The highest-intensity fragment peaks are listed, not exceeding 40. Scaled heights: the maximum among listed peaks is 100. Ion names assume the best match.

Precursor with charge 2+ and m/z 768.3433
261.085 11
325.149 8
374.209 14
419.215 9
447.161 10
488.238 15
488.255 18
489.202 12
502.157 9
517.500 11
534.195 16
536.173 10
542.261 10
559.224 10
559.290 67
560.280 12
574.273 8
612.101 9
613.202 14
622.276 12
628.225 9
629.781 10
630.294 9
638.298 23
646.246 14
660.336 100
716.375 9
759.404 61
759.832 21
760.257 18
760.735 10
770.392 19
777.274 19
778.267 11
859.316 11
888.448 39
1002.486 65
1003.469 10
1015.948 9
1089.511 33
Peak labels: 374.209 y3 | 488.255 y4 | 559.290 y5 | 660.336 y6 | 759.404 y7 | 888.448 y8 | 1002.486 y9 | 1089.511 y10 | 638.298 y11²⁺ | 261.085 b2 | 447.161 b3 | 534.195 b4 | 777.274 b6 | 542.261 y5-NH3 | 629.781 y11-NH3²⁺ | 760.257 b6-NH3 | 859.316 b7-NH3 | 759.832 precursor-NH3²⁺
Top hit: MEWSNEVTANAQR [confident]
Modifications: none
Elemental formula: C63H98N20O23S
Precursor mass error: -7.4 ppm
Intensity explained: 70%
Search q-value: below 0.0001
Observed mass: 1534.672 Da
Order not shown by the fragments: M1-E2, A11-R13

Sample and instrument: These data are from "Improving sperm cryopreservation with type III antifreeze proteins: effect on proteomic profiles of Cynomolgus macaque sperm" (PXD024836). Sample conditions: organism: Macaca fascicularis; material: sperm. Protease: trypsin. The mass spectrometer was timsTOF Pro.